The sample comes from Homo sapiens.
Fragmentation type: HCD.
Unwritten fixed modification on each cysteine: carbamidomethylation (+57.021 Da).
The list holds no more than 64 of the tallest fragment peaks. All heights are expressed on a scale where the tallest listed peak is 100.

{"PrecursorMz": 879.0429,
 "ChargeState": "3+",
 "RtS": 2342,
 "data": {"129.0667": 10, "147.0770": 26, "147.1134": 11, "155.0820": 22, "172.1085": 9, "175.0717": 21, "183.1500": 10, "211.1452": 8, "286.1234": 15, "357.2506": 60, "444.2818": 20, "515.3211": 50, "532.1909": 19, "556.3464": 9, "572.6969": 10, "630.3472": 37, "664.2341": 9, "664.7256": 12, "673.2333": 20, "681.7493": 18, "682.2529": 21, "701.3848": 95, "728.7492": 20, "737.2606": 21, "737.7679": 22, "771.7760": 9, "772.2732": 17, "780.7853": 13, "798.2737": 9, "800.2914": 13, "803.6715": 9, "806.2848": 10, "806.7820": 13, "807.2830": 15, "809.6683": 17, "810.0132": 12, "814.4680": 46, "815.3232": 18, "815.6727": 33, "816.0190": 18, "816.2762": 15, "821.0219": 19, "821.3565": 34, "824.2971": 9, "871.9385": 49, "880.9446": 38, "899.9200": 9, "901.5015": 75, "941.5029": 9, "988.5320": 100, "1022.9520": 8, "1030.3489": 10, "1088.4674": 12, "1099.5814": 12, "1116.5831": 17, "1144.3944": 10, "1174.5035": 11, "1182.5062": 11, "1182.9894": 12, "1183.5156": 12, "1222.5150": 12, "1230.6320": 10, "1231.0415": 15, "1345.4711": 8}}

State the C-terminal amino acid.
It is lysine (K).

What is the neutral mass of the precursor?
Multiplying (m/z − 1.00728) by 3 gives a neutral mass of 2634.107 Da.

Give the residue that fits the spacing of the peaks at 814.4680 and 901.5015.
Spacing 87.0335 -> serine (S), residue mass 87.0320.

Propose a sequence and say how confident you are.
SSPGMMDMHDDNSNQSSIADASPIK (almost certain, 99%)

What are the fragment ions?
{"a2": 147.0770, "y1": 147.1134, "internal PG": 155.0820, "b2": 175.0717, "internal PI-CO": 183.1500, "internal PI": 211.1452, "internal PGM": 286.1234, "y3": 357.2506, "y4": 444.2818, "y5": 515.3211, "internal PGMMD": 532.1909, "y6": 630.3472, "y7": 701.3848, "y8": 814.4680, "y23 3+": 821.0219, "y23 3+ 13C": 821.3565, "b15 2+": 824.2971, "y17 2+": 899.9200, "y9": 901.5015, "y10": 988.5320, "y19 2+": 1022.9520, "y20 2+": 1088.4674, "y11": 1116.5831, "y22 2+": 1182.5062, "y23-NH3 2+": 1222.5150, "y12": 1230.6320, "y23 2+": 1231.0415}